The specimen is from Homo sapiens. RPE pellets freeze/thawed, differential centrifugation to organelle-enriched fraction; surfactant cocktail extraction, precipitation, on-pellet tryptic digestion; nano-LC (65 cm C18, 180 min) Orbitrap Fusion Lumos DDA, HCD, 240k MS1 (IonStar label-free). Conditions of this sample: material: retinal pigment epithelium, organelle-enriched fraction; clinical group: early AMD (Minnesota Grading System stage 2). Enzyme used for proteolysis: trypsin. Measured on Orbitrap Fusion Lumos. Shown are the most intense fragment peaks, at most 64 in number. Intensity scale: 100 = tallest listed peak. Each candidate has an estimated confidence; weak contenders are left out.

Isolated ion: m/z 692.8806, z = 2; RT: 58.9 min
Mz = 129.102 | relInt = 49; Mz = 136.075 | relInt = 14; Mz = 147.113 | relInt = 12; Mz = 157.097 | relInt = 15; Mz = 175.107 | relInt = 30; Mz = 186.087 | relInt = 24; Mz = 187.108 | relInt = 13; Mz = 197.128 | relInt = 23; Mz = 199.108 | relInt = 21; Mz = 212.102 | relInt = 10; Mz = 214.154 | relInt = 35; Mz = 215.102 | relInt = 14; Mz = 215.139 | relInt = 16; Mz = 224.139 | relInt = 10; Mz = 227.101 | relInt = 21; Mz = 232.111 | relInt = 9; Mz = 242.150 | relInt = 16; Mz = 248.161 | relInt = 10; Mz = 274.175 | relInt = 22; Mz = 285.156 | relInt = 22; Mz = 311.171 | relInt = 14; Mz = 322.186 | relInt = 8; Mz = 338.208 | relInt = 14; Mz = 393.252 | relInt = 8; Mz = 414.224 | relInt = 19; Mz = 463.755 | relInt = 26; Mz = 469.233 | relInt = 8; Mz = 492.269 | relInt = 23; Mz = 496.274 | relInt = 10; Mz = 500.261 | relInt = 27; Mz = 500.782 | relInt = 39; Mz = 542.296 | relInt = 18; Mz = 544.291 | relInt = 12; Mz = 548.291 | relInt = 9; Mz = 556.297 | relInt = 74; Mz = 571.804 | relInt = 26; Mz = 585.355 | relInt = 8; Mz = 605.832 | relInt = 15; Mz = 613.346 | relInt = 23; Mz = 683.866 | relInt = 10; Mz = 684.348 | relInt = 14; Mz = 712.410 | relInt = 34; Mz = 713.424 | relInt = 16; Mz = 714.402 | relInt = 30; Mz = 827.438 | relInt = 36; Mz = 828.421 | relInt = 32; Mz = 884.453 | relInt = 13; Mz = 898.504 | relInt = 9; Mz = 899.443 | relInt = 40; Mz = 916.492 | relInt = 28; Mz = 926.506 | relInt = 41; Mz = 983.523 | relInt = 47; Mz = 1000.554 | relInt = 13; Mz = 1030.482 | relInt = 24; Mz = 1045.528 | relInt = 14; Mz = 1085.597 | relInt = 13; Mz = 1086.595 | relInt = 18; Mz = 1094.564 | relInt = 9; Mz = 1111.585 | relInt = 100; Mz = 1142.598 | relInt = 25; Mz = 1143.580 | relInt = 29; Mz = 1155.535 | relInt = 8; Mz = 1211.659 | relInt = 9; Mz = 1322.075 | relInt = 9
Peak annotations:
175.107: y2 +GV
274.175: y3 +V
500.261: b4
613.346: b5 +L
712.410: b6 +V
827.438: b7 +D
414.224: b7++
926.506: b8 +V
463.755: b8++
983.523: b9 +G
492.269: b9++
1111.585: b10 +Q
556.297: b10++
605.832: b11++ +V
157.097: y2-H2O
1094.564: b10-NH3
683.866: p-H2O++
285.156: internal-VGQ
322.186: internal-AHL
136.075: imm. Y
Suggested sequence: KYAHLVDVGQVGV (99%)
Mods: none
Chemical formula: C63H101N17O18
Monoisotopic mass: 1383.7510 Da
Error: -3.2 ppm
Intensity explained: 43%
Bond coverage: 8 of 12
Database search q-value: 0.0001
Measured neutral mass: 1383.747 Da
Residues whose order the peaks leave open: K1-H4, G12-V13